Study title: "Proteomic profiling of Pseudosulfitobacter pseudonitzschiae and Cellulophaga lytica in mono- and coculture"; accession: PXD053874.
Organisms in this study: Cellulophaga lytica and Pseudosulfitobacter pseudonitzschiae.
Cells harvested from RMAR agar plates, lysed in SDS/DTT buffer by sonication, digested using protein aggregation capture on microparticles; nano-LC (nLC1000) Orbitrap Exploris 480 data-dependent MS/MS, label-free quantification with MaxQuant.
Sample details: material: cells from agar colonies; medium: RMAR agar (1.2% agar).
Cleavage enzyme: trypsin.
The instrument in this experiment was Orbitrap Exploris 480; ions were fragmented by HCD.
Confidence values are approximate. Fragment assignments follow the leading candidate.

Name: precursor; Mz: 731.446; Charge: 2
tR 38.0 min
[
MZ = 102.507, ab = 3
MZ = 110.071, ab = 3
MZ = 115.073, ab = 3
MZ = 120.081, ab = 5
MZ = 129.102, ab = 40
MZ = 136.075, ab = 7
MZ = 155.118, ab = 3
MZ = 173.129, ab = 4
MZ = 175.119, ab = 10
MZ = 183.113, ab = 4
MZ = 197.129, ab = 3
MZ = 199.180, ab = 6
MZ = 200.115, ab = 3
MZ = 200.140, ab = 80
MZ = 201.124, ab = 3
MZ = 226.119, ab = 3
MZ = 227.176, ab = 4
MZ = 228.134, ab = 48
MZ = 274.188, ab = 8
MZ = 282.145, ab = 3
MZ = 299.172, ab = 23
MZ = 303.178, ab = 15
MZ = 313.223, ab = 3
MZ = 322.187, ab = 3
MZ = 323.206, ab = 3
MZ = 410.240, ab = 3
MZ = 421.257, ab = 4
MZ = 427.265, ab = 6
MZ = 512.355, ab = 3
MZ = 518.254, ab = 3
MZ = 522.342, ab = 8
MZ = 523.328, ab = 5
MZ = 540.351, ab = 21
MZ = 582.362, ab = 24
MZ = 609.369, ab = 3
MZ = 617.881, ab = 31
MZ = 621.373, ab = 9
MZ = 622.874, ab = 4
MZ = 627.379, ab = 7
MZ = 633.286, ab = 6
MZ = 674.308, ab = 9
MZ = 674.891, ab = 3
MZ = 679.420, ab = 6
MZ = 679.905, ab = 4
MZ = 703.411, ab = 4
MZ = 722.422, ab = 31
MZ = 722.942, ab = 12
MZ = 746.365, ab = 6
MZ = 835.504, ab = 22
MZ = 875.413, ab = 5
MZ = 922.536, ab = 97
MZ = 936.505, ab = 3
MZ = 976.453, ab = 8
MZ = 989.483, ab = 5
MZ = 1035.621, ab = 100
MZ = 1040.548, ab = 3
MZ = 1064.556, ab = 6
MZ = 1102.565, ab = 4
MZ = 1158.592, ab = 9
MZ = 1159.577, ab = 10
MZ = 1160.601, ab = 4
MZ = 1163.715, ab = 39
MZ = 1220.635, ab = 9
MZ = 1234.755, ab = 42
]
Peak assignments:
mz,ion
120.081,immonium F
173.129,LS-CO internal
175.119,y1
183.113,LS-H2O internal
200.140,a2
201.124,LS internal
228.134,b2
282.145,b3-NH3
299.172,b3
313.223,IAK internal
322.187,y2
410.240,b4-NH3
421.257,y3
427.265,b4
512.355,a5
522.342,b5-H2O
523.328,b5-NH3
540.351,b5
582.362,y10²⁺
609.369,b6-H2O
617.881,y11²⁺
621.373,y5
627.379,b6
722.422,y6
835.504,y7
922.536,y8
1035.621,y9
1163.715,y10
1234.755,y11
Candidate sequences: {"NIAKLSLTSLVFR": "99%"}
Modifications: none | Chemical formula: C67H116N18O18 | Theoretical neutral mass: 1460.8715 Da | Protein match: DUF3575 domain-containing protein (Celly_0556, F0RAJ8) | Position in protein: 44-56 | Taxon: Cellulophaga lytica | Residues the ladder does not order: N1-I2, S9-L10